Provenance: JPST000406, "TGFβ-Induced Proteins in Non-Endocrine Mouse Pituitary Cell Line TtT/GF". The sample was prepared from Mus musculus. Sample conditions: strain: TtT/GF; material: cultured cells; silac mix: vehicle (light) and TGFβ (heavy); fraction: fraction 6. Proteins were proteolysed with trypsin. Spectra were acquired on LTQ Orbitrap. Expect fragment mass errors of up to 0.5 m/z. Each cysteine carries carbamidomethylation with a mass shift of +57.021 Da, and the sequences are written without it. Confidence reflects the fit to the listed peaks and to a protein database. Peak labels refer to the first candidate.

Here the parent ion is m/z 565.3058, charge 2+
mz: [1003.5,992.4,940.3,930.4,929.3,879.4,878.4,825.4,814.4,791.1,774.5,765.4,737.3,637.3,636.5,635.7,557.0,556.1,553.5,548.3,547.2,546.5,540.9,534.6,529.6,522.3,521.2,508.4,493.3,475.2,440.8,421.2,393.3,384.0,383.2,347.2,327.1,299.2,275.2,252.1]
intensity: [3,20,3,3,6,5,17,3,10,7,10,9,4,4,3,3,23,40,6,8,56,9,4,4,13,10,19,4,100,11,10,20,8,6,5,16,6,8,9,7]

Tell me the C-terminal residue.
R, that is, arginine.

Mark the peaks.
* 252.1 = b_2
* 347.2 = b_3-H2O
* 383.2 = y_6 2+
* 393.3 = y_3
* 475.2 = b_8 2+
* 508.4 = y_4
* 556.1 = parent-H2O 2+
* 636.5 = y_5
* 737.3 = b_6
* 765.4 = y_6
* 878.4 = y_7
* 879.4 = y_7 iso1
* 992.4 = y_8

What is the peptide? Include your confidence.
#1 HNLEQDLVR(+6): very strong

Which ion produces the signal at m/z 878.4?
mz=878.4; ion=y_7; description=the last 7 residues (LEQDLVR), charge 1+

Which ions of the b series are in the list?
b2, b6 and b8.

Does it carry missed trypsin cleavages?
None present.